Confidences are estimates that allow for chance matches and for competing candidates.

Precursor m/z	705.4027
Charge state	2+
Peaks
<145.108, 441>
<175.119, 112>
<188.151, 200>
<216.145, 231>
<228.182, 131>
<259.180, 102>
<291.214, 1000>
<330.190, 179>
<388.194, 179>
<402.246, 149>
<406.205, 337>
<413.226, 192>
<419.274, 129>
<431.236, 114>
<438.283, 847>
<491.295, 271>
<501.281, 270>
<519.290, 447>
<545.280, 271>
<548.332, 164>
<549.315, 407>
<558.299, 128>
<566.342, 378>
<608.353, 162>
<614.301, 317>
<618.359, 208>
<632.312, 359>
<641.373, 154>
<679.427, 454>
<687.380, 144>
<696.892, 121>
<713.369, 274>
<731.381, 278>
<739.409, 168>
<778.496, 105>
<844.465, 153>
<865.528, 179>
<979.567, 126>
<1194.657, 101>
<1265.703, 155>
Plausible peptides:
- [iTRAQ4plex]-ANTNSVIQFK[iTRAQ4plex] (prob. 99%)
Monoisotopic mass: 1408.7918 Da
Error: -0.7 ppm
Backbone bonds with an ion: 9 of 9
Neutral mass: 1408.791 Da
Stretches of unproven order: none
Annotation: 145.11: cleaved tag | 188.15: a1 | 216.15: b1 | 291.21: y1 | 330.19: b2 | 413.23: b3-18 | 431.24: b3 | 438.28: y2 | 545.28: b4 | 548.33: y3-18 | 549.32: y3-17 | 566.34: y3 | 614.30: b5-18 | 632.31: b5 | 679.43: y4 | 696.89: precursor-17^2+ | 713.37: b6-18 | 731.38: b6 | 778.50: y5 | 844.47: b7 | 865.53: y6 | 979.57: y7 | 1194.66: y9

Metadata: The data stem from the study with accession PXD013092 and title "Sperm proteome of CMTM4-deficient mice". Source organism: Mus musculus. Sample details: material: sperm; itraq mix: Cmtm4 knockout and wild type. Enzyme: trypsin. Analysis was carried out on Q Exactive.